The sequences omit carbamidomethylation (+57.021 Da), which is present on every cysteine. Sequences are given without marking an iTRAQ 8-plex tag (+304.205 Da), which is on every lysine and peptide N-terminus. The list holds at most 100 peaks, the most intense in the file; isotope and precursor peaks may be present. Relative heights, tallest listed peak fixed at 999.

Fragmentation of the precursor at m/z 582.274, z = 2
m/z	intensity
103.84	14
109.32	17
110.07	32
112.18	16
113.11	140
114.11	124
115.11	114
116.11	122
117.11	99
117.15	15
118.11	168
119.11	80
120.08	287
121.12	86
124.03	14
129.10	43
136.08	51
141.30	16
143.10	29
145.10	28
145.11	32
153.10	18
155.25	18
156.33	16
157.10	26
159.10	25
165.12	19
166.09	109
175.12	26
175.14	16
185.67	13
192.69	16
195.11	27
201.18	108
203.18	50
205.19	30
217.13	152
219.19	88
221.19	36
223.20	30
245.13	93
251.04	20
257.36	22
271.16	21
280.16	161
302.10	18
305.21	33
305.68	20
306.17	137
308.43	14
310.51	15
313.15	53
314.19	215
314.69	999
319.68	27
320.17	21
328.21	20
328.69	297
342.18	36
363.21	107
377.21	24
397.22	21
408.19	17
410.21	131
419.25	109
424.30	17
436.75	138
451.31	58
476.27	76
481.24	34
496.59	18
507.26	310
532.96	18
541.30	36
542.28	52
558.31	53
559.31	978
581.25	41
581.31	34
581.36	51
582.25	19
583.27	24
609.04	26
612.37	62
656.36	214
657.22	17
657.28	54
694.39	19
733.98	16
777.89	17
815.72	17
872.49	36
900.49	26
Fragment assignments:
- y6, 657.28
- b2, 507.26
- y6-H3PO4, 559.31
- intact tag, 305.21
- reporter, 113.11
- reporter, 114.11
- reporter, 115.11
- reporter, 116.11
- reporter, 117.11
- reporter, 118.11
- reporter, 119.11
- reporter, 121.12
Assignment: DSTVAS[Phospho]VT
Reliability: 0.35
Lower-ranked matches: DSTVASVT[Phospho] (0.20); DST[Phospho]VASVT (0.05)
Observed mass: 1162.533 Da

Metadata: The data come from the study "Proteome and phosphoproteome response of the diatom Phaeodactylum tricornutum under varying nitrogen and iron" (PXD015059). This sample is of Phaeodactylum tricornutum origin. The sample: material: cells; fraction: fraction 2. Source instrument: LTQ Orbitrap Velos.